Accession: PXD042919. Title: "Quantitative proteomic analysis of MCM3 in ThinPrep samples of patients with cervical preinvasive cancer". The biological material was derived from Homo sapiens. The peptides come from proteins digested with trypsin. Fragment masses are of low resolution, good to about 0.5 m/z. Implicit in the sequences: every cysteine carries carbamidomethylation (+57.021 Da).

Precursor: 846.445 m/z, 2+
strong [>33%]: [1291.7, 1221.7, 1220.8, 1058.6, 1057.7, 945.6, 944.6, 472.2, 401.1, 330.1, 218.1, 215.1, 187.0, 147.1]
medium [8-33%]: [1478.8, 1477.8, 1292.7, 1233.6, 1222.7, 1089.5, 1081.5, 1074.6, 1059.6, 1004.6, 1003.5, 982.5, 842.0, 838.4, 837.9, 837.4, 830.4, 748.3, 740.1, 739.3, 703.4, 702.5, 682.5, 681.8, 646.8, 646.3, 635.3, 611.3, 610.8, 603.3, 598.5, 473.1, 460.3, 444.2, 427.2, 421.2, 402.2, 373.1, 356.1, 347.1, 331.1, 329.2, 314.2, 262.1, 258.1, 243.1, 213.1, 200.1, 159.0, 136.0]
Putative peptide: DVDAAYLNKVE(me)LEAK
Probability: 90%
Monoisotopic mass: 1690.8778 Da; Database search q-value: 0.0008; Taxon: Homo sapiens; Precursor neutral mass: 1690.875 Da
Marked peaks: imm. Y at 136.0 | y1 at 147.1 | a2 at 187.0 | y2-18 at 200.1 | b2 at 215.1 | y2 at 218.1 | y3-18 at 329.2 | b3 at 330.1 | y3 at 347.1 | a4 at 373.1 | b4 at 401.1 | b4 isotope at 402.2 | a5 at 444.2 | y4 at 460.3 | b5 at 472.2 | b5 isotope at 473.1 | y5 at 603.3 | y10^2+ at 610.8 | b6 at 635.3 | y11^2+ at 646.8 | y12^2+ at 681.8 | y6 at 702.5 | y6 isotope at 703.4 | y13^2+ at 739.3 | b7 at 748.3 | y7 at 830.4 | prec-18^2+ at 837.4 | y8 at 944.6 | y8 isotope at 945.6 | y9 at 1057.7 | y9 isotope at 1058.6 | b10 at 1089.5 | y10 at 1220.8 | y10 isotope at 1221.7 | y11 at 1291.7 | y11 isotope at 1292.7 | y13 at 1477.8 | y13 isotope at 1478.8